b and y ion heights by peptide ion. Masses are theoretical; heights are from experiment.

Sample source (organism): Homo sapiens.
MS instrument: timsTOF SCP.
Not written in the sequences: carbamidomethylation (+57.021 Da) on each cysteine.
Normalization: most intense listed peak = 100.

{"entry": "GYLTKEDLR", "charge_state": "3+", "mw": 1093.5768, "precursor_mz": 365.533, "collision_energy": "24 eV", "masses": [221.09,288.20,330.69,381.21,403.23,437.75,532.27,660.37,761.42,874.50], "heights": [27,34,23,31,32,35,100,17,20,18], "label": ["b2","y2","y5^2","y6^2","y3","y7^2","y4","y5","y6","y7"]}

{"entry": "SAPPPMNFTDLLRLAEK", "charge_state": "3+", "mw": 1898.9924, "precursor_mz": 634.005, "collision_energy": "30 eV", "masses": [603.35,616.38,729.46,774.42,822.94,871.47,1205.69,1319.73], "heights": [75,53,44,95,84,100,35,21], "label": ["y10^2","y5","y6","y13^2","y14^2","y15^2","y10","y11"]}

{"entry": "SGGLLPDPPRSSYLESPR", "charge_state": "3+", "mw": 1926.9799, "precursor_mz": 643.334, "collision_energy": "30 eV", "masses": [315.17,359.20,428.25,525.30,644.84,702.35,750.88,807.42], "heights": [13,31,75,31,100,28,66,37], "label": ["b4","y3","b5","b6","y11^2","y12^2","y13^2","y14^2"]}

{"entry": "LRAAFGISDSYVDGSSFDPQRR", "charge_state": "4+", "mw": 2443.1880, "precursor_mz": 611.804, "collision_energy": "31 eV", "masses": [270.19,278.67,341.23,408.74,412.27,453.23,466.25,509.77,525.26,556.33,559.34,582.77,616.36,632.31,671.36,713.84,729.44,757.36,814.87,816.47,858.38,905.46,931.50,1018.53], "heights": [23,44,30,56,29,38,50,36,61,38,23,63,100,54,19,37,29,43,48,19,35,3,40,11], "label": ["b2","y4^2","b3","b8^2","b4","y7^2","b9^2","b10^2","y9^2","y4","b5","y10^2","b6","y11^2","y5","y12^2","b7","y13^2","y14^2","b8","y15^2","y7","b9","b10"]}

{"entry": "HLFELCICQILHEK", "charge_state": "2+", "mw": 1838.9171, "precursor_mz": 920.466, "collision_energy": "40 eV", "masses": [413.21,526.30,639.38,767.44,913.46,1073.49,1201.55,1314.63,1427.72], "heights": [91,80,100,32,42,14,45,10,36], "label": ["y3","y4","y5","y6","b7","b8","b9","b10","b11"]}

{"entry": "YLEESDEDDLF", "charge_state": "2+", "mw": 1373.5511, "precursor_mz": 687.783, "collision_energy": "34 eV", "masses": [277.15,279.17,406.20,535.24,622.27,737.30,866.34,981.37,1096.40,1098.41,1209.48], "heights": [100,62,66,52,64,66,76,35,39,83,58], "label": ["b2","y2","b3","b4","b5","b6","b7","b8","b9","y9","b10"]}

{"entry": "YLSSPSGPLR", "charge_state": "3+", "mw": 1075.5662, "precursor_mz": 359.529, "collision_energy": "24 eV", "masses": [288.20,385.26,442.28,451.22,529.31,626.36,692.32], "heights": [69,63,44,100,39,33,68], "label": ["y2","y3","y4","b4","y5","y6","b7"]}

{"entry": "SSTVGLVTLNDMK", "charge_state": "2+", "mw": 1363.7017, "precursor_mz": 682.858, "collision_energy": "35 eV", "masses": [276.12,278.15,375.19,393.18,432.21,507.22,545.29,620.31,644.36,721.35,745.41,820.42,933.51,990.53,1089.60,1277.68], "heights": [25,91,14,34,54,57,52,54,35,49,33,100,49,80,30,5], "label": ["b3","y2","b4","y3","b5","y4","b6","y5","b7","y6","b8","y7","y8","y9","y10","y12"]}